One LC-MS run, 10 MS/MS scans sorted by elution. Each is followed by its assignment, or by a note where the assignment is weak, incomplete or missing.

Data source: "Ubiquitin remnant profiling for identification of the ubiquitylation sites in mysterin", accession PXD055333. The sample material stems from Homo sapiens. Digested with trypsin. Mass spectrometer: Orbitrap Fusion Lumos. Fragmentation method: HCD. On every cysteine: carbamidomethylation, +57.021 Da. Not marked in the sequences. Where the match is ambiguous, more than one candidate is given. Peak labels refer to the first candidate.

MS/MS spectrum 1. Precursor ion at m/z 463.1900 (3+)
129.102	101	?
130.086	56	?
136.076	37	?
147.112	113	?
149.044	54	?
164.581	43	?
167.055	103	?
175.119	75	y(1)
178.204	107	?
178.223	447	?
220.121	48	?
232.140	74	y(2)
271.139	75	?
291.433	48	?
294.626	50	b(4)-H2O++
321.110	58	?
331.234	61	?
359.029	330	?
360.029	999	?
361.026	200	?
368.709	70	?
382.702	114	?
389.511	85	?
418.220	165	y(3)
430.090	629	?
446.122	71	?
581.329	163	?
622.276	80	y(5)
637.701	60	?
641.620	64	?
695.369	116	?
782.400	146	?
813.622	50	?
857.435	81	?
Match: ESM[Oxidation]K[GG]CGM[Oxidation]WGR
Posterior probability: 0.90

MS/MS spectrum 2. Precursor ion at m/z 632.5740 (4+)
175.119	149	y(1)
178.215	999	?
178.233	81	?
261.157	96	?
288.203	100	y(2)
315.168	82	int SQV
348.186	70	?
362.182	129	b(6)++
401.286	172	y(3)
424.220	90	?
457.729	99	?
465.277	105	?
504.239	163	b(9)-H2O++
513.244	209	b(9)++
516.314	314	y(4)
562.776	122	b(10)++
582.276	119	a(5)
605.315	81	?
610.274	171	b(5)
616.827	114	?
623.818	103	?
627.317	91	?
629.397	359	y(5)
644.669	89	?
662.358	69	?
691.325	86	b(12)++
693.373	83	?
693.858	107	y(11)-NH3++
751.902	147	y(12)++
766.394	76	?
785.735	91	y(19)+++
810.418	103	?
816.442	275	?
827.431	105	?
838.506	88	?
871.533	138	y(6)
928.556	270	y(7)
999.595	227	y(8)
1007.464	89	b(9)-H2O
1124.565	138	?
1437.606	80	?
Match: ATHYHLSSQVQEM[Oxidation]AGK[GG]IDLLR
Posterior probability: 0.99

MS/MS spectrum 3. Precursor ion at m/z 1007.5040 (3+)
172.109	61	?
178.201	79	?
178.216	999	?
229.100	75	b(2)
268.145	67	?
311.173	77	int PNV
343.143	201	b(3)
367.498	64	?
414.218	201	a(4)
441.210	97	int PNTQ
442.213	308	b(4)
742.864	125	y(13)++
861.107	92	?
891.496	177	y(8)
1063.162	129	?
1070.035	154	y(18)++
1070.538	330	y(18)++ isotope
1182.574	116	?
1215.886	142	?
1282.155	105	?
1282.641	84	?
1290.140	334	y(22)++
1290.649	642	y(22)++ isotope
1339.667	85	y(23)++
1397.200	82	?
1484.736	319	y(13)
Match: MPNVPNTQPAIMK[GG]PTEEHPAYTQIAK
Posterior probability: 0.60

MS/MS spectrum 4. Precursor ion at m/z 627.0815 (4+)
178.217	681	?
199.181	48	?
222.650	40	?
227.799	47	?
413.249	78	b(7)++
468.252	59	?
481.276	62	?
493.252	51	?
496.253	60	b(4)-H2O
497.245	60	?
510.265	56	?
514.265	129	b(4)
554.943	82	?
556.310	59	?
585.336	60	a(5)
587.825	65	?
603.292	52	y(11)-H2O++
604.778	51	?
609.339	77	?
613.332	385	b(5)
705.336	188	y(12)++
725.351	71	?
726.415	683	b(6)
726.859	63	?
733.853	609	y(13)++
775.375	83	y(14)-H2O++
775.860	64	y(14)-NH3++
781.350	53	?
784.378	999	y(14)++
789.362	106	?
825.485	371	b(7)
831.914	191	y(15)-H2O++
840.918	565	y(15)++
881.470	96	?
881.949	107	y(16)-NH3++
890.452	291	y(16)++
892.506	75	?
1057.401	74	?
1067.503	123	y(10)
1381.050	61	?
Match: K[GG]GDVVIVLTGWRPGSGFTNTMR
Posterior probability: 0.90

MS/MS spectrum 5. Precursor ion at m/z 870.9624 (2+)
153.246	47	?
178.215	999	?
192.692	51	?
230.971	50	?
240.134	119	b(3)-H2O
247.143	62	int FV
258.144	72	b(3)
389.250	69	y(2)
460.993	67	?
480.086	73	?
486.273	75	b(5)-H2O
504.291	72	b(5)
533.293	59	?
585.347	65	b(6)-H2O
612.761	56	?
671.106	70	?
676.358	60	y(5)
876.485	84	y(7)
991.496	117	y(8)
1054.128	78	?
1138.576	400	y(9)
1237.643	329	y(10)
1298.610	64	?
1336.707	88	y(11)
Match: GSIFVVFDSIESAK[GG]K
Posterior probability: 0.98

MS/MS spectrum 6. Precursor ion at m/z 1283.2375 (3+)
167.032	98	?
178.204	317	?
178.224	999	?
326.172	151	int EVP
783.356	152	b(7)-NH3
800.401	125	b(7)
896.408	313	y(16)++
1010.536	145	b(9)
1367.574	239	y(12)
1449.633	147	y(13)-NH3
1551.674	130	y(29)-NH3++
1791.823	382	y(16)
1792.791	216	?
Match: QSVDGK[GG]APLATGEDDDDEVPDLVENFDEASKNEAN
Posterior probability: 0.60

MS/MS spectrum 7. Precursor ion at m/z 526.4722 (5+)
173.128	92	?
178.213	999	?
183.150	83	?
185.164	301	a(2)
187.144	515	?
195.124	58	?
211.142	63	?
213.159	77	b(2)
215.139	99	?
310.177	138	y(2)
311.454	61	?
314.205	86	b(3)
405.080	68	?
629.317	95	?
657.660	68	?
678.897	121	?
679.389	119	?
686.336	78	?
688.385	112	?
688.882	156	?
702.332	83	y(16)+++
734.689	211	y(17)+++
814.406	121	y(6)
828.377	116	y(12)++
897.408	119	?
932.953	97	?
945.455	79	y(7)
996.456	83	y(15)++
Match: VLTLPLQAHHAMEK[GG]MEEFVYK
Posterior probability: 0.90

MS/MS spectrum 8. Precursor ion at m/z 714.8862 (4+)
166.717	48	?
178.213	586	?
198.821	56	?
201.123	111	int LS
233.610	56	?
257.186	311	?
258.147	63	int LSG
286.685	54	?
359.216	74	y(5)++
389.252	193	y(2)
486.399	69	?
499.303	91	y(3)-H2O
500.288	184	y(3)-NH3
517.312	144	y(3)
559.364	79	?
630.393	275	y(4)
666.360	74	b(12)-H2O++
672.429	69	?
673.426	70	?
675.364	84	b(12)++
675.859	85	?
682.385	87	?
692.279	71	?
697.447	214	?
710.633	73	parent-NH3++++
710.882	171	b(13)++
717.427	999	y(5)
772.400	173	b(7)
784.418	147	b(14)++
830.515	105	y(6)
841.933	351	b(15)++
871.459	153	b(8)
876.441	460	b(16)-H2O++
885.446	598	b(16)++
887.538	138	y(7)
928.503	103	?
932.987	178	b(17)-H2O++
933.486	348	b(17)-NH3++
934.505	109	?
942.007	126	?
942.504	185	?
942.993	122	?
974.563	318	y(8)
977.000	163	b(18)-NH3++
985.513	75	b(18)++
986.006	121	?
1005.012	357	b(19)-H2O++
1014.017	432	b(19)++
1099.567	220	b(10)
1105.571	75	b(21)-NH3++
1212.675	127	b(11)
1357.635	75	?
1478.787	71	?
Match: SRVDLSNVLDLHAFDSLSGISLQK[GG]K
Posterior probability: 0.85
Other contenders: SRVDLSNVLDLHAFDSLSGISLQKK[GG] (prob. 0.10)
Too few site-determining ions to place the modification firmly.

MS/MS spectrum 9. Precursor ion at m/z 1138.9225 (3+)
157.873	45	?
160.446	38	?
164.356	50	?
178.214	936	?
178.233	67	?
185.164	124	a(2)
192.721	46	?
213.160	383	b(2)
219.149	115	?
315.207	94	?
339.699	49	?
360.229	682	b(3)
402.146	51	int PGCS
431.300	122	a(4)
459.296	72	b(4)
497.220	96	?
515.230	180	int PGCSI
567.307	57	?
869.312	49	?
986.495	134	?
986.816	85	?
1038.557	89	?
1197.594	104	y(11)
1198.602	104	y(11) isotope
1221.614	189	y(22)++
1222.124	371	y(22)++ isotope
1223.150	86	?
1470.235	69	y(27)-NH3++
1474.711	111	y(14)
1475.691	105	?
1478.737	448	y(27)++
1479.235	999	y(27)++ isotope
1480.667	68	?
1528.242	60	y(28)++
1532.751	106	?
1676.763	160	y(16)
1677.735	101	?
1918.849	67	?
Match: IVFVPGCSIPLTIVK[GG]SDGGYTYDTSDLAAIK
Posterior probability: 0.55

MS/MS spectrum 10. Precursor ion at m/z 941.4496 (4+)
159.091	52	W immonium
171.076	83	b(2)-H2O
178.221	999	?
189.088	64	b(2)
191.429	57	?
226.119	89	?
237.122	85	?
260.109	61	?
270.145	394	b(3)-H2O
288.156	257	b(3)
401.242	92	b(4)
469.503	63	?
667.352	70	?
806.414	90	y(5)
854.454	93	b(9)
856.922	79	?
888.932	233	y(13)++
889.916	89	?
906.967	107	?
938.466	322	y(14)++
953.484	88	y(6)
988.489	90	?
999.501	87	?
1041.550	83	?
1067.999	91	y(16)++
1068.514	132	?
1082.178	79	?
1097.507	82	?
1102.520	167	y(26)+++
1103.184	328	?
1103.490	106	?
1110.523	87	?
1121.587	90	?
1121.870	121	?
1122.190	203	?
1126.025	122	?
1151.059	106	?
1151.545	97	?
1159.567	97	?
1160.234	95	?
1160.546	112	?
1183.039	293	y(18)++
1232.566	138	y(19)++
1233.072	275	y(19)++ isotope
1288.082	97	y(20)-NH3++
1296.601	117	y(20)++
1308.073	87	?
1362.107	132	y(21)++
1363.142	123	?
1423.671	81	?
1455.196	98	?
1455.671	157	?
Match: STVIGPGELWMQVDDCVVAQNMHELFLEK[GG]M[Oxidation]R
Posterior probability: 0.90